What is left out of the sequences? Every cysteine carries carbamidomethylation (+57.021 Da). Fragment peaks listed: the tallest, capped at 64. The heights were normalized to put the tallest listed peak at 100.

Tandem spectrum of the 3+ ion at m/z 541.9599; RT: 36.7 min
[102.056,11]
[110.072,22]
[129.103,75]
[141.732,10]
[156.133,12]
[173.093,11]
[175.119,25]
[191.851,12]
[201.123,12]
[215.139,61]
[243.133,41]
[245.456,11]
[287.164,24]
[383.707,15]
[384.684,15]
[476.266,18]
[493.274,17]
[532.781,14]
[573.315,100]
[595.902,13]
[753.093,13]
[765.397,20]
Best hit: TGKAEHGSVALPAVMR (confidence 90%)
Modifications: none; Theoretical neutral mass: 1622.8563 Da; Error: +1.0 ppm; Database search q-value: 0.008
Assignments:
102.056 imm(E)
110.072 imm(H)
175.119 y1
287.164 y5^2
384.684 b8^2
476.266 y4
573.315 y5

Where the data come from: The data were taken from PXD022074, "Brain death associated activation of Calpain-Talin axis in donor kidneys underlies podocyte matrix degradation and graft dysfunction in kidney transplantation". The sample was prepared from Homo sapiens. Experimental condition: run type: fraction series; material: kidney cortex biopsy, pooled; fraction: gel slice 04. The peptides result from digestion with trypsin. The experiment used Q Exactive HF as its mass spectrometer.